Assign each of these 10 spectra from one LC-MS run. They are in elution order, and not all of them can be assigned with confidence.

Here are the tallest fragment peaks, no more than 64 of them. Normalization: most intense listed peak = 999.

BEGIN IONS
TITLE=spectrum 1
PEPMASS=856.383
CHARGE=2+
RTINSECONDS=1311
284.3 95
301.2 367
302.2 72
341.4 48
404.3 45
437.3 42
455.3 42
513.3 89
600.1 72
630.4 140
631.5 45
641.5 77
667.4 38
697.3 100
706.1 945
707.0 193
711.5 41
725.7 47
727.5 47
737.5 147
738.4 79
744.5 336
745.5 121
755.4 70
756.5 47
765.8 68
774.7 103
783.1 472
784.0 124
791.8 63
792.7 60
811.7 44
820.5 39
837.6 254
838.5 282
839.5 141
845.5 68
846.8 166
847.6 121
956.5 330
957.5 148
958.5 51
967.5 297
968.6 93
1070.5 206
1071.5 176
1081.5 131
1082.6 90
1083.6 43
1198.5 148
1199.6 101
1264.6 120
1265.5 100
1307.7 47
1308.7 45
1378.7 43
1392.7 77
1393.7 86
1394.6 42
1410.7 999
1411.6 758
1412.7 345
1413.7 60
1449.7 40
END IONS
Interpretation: YHPDKNPDNPEAADK at M+1
Assignment confidence: 70%
Lower-ranked matches: YHPDKNPDN(+0.98)PEAADK (10%); none of these (20%)
Explained peaks under the best match:
404.3	y4
630.4	y6
744.5	y7
956.5	y9
1070.5	y10
1198.5	y11
600.1	y11 2+
1410.7	y13
706.1	y13 2+
774.7	y14 2+
301.2	b2
513.3	b4
641.5	b5
755.4	b6
967.5	b8
1081.5	b9
1307.7	b11
1378.7	b12
1449.7	b13
783.1	b14 2+
1392.7	y13-H2O
1393.7	y13-NH3
737.5	b6-H2O
846.8	parent-H2O 2+
631.5	y6 isotope
745.5	y7 isotope
957.5	y9 isotope
968.6	b8 isotope
1071.5	y10 isotope
1082.6	b9 isotope
1199.6	y11 isotope
1308.7	b11 isotope
1394.6	y13-NH3 isotope
1411.6	y13 isotope

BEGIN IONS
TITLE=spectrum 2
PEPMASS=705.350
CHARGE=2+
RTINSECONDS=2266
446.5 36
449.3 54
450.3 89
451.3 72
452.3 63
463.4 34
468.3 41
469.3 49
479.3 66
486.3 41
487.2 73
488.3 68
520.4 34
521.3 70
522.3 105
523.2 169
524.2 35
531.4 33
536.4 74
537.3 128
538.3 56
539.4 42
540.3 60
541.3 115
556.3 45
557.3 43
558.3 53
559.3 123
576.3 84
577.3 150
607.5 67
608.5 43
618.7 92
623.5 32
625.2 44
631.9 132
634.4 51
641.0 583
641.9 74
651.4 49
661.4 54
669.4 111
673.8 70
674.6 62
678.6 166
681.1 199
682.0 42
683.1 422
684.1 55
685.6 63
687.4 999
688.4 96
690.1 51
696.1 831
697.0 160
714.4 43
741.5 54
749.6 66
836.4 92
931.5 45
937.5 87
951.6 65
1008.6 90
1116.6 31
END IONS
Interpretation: AASTAATSAAQNAFK
Assignment confidence: 99%
Mods: none; Matched intensity: 23%; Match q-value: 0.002; Stretches of unproven order: A1-A5, N12-A13, F14-K15
Explained peaks:
479.3	y4
607.5	y5
678.6	y6
749.6	y7
836.4	y8
937.5	y9
1008.6	y10
931.5	b11
1116.6	b13
556.3	b7-H2O
714.4	b9-H2O
696.1	parent-H2O 2+

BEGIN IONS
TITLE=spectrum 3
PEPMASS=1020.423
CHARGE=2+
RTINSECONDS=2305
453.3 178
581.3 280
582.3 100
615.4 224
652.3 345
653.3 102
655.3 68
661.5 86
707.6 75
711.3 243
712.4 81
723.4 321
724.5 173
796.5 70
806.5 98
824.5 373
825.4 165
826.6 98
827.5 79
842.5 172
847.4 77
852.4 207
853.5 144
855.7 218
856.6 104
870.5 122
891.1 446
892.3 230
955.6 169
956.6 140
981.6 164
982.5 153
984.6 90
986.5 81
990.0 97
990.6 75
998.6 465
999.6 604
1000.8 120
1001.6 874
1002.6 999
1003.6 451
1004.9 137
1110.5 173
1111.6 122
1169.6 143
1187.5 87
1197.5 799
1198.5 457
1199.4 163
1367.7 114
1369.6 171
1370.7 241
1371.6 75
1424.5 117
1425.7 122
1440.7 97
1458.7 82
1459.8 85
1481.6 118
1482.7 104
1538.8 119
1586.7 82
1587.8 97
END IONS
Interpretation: EEAGGGGGGGISEEEAAQYDR at M+1
Assignment confidence: 65%
Lower-ranked matches: EEAGGGGGGGISEEEAAQ(+0.98)YDR (20%)
Explained peaks under the best match:
453.3	y3
581.3	y4
652.3	y5
723.4	y6
852.4	y7
981.6	y8
1110.5	y9
1197.5	y10
1367.7	y12
1481.6	y14
1538.8	y15
855.7	y18 2+
891.1	y19 2+
955.6	y20 2+
615.4	b8
842.5	b11
1187.5	b14
1458.7	b17
1586.7	b18
655.3	b9-NH3
711.3	b10-H2O
824.5	b11-H2O
1369.6	b16-H2O
1440.7	b17-H2O
582.3	y4 isotope
653.3	y5 isotope
712.4	b10-H2O isotope
724.5	y6 isotope
825.4	b11-H2O isotope
853.5	y7 isotope
1111.6	y9 isotope
1198.5	y10 isotope
1459.8	b17 isotope
1482.7	y14 isotope
1587.8	b18 isotope

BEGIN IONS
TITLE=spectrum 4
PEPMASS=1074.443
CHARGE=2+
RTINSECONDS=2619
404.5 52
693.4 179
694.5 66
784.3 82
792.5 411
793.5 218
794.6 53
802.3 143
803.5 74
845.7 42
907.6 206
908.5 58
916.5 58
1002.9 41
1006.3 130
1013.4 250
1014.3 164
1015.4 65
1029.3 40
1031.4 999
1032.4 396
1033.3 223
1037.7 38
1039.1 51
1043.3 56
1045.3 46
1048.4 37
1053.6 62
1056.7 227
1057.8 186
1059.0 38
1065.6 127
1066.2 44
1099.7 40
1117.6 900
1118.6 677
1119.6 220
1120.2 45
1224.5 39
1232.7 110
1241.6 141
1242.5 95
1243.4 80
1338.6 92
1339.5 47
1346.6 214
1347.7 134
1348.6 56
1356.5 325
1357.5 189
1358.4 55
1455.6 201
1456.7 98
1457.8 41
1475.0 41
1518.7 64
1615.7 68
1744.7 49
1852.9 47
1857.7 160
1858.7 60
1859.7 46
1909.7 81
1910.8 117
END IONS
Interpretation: HTGC(+57.02)C(+71.04)GDNDPIDVC(+57.02)EIGSK
Assignment confidence: 90%
Mods: carbamidomethylation on C4, propionamide on C5 and carbamidomethylation on C14; Matched intensity: 79%; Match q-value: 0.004; Stretches of unproven order: C4-C5, G6-D7, P10-I11, G17-K19
Explained peaks:
693.4	y6
792.5	y7
907.6	y8
1117.6	y10
1232.7	y11
1346.6	y12
1518.7	y14
1852.9	y16
1909.7	y17
1006.3	y18 2+
802.3	b7
916.5	b8
1031.4	b9
1241.6	b11
1356.5	b12
1455.6	b13
1615.7	b14
1744.7	b15
1857.7	b16
1099.7	y10-H2O
784.3	b7-H2O
1013.4	b9-H2O
1224.5	b11-NH3
1338.6	b12-H2O
1065.6	parent-H2O 2+
694.5	y6 isotope
793.5	y7 isotope
803.5	b7 isotope
908.5	y8 isotope
1014.3	b9-H2O isotope
1032.4	b9 isotope
1118.6	y10 isotope
1242.5	b11 isotope
1347.7	y12 isotope
1357.5	b12 isotope
1456.7	b13 isotope
1858.7	b16 isotope
1910.8	y17 isotope

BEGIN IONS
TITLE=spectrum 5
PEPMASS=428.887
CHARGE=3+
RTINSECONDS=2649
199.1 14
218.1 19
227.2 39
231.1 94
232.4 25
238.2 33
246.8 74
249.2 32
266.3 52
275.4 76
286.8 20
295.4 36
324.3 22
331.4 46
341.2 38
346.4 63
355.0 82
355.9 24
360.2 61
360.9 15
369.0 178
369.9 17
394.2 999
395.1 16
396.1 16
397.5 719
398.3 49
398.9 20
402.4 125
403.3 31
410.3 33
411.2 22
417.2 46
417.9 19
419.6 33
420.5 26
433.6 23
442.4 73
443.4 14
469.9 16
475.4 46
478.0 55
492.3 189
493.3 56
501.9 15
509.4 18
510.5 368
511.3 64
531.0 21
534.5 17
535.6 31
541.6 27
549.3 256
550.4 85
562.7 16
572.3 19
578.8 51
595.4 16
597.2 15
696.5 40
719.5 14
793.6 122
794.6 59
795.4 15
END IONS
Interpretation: HQEDIINC(+57.02)KK
Assignment confidence: 45%
Lower-ranked matches: none of these (55%)
Explained peaks:
549.3	y4
266.3	b2
369.0	b6 2+
249.2	b2-NH3
492.3	b4-H2O
238.2	a2
510.5	y8 2+ or b4
550.4	y4 isotope

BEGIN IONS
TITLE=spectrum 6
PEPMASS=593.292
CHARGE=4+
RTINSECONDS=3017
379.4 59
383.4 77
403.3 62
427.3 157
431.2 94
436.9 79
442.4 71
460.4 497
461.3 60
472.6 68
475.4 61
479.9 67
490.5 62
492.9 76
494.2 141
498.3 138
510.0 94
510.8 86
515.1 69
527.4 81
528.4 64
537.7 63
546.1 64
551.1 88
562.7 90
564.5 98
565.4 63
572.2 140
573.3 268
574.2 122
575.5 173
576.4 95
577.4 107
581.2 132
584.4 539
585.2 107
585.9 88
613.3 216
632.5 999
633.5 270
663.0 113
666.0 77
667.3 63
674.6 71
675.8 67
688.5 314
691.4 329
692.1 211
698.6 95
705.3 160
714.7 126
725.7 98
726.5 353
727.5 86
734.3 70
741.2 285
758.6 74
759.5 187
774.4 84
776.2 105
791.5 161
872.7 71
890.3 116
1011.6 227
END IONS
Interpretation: QESMPFAVVGSDKEYQVN(+0.98)GKR
Assignment confidence: 90%
Mods: deamidation on N18; Matched intensity: 28%; Stretches of unproven order: Q1-E2, S3-M4, S11-V17, N18-R21
Explained peaks:
475.4	y4
663.0	y11 2+
691.4	y12 2+
741.2	y13 2+
551.1	y15 3+
632.5	y17 3+
705.3	y19 3+
573.3	b5
791.5	b7
890.3	b8
774.4	b7-NH3

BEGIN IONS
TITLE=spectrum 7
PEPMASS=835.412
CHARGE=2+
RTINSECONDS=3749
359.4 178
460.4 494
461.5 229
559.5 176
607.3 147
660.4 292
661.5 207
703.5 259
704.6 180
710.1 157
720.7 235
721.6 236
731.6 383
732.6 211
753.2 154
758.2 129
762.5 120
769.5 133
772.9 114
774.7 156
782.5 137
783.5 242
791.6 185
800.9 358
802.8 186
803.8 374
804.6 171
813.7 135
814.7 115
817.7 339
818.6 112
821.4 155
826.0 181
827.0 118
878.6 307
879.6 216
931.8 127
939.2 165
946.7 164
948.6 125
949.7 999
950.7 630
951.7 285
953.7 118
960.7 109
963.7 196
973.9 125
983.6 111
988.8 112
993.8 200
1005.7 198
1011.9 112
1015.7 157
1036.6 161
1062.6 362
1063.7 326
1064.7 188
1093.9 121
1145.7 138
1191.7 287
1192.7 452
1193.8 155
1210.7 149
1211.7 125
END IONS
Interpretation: FSN(+0.98)EEIAM(+15.99)ATVTALR
Assignment confidence: 85%
Lower-ranked matches: none of these (15%)
Mods: deamidation on N3 and oxidation on M8; Matched intensity: 38%; Stretches of unproven order: F1-E4, A13-R15
Explained peaks:
359.4	y3
460.4	y4
559.5	y5
660.4	y6
731.6	y7
878.6	y8
949.7	y9
1062.6	y10
1191.7	y11
721.6	b6
1210.7	b11
703.5	b6-H2O
732.6	y7 isotope
879.6	y8 isotope
950.7	y9 isotope
1211.7	b11 isotope

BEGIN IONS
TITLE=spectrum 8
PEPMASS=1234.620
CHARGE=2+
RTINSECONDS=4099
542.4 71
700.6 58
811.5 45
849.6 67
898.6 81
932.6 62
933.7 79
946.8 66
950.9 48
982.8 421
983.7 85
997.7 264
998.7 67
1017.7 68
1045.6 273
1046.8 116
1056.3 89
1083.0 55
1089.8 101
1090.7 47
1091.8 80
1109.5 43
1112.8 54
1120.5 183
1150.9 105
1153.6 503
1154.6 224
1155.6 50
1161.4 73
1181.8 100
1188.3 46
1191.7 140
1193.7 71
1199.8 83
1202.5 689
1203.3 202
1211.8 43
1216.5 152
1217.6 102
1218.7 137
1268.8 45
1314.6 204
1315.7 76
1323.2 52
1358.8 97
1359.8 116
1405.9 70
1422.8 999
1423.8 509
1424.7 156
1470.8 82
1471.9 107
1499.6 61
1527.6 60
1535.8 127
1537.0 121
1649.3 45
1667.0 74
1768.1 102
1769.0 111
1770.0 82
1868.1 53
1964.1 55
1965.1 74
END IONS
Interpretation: VEGAFPVTMLPGDGVGPELM(+15.99)HAVK at M+1
Assignment confidence: 99%
Mods: oxidation on M20; Matched intensity: 60%; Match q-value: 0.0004; Stretches of unproven order: V1-E2, P6-V7, P11-G12, G14-V15, G16-K24
Explained peaks:
997.7	y9
1153.6	y11
1268.8	y12
1422.8	y14
1535.8	y15
1667.0	y16
1768.1	y17
1964.1	y19
982.8	y19 2+
1056.3	y20 2+
1091.8	y21 2+
1120.5	y22 2+
700.6	b7
932.6	b9
1045.6	b10
1199.8	b12
1314.6	b13
1470.8	b15
1405.9	y14-NH3
1181.8	b12-H2O
1017.7	a10
998.7	y9 isotope
1046.8	b10 isotope
1154.6	y11 isotope
1315.7	b13 isotope
1423.8	y14 isotope
1537.0	y15 isotope
1769.0	y17 isotope
1965.1	y19 isotope

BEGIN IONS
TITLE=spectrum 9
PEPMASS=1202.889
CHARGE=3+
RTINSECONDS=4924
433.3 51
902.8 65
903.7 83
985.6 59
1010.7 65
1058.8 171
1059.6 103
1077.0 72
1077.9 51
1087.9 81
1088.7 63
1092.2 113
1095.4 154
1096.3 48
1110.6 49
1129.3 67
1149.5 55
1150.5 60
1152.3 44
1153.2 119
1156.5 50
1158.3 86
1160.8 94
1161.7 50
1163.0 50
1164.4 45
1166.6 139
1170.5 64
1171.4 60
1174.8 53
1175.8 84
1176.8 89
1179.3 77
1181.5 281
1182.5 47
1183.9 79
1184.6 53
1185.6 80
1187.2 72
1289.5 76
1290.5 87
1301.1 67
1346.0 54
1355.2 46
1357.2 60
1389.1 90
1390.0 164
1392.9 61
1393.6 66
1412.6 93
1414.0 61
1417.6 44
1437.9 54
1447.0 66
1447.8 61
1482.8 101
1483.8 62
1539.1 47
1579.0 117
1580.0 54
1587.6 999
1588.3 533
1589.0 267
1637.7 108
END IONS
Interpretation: M(+15.99)GEVPLADSILC(+57.02)DGLTDAFHNYHMGITAEN(+0.98)VAK
Assignment confidence: 25%
Lower-ranked matches: M(+15.99)GEVPLADSILC(+57.02)DGLTDAFHN(+0.98)YHMGITAENVAK (20%); none of these (55%)
Explained peaks under the best match:
903.7	y9
1010.7	y18 2+
1095.4	y20 2+
1153.2	y21 2+
1390.0	y25 2+
1482.8	y27 2+
1637.7	y30 2+
1092.2	y30 3+
433.3	b4
1417.6	b13
1579.0	y29-H2O 2+ or b29-H2O 2+
1587.6	y29 2+ or b15

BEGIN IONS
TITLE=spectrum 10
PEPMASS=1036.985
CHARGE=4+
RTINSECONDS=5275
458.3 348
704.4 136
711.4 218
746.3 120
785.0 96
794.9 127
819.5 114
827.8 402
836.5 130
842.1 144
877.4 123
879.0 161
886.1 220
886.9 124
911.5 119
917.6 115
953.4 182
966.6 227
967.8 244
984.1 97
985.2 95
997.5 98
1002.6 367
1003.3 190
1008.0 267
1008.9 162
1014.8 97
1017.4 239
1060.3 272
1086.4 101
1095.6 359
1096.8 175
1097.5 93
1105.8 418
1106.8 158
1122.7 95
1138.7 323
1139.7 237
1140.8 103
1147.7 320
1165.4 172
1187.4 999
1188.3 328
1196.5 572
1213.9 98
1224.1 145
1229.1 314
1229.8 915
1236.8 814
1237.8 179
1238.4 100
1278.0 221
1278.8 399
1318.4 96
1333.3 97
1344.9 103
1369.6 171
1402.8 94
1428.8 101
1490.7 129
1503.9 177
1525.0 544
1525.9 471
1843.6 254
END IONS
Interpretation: IPDPSTWNLNPDASYVYFC(+57.02)ANETVHGVEFDFVPDVK at M+2
Assignment confidence: 55%
Lower-ranked matches: IPDPSTWNLNPDASYVYFC(+57.02)AN(+0.98)ETVHGVEFDFVPDVK at M+1 (35%)
Explained peaks under the best match:
458.3	y4
704.4	y6
819.5	y7
966.6	y8
1095.6	y9
794.9	y14 2+
1105.8	y19 2+
1187.4	y20 2+
1236.8	y21 2+
1318.4	y22 2+
1002.6	y26 3+
911.5	b8
1138.7	b10
1213.9	b21 2+
1278.0	b22 2+
1525.0	b27 2+
1843.6	b32 2+
1490.7	b14-H2O
1147.7	b20-H2O 2+
1096.8	y9 isotope
1139.7	b10 isotope

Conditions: Sample: Mus musculus. Experimental condition: run type: fraction series; material: brain; extract: whole proteome, in-gel tryptic digest; fraction: 9. Cleavage enzyme: trypsin. Mass spectrometer: LTQ Orbitrap. Fragmentation method: CID. Fragments were measured at unit resolution, so match them within 0.5 m/z.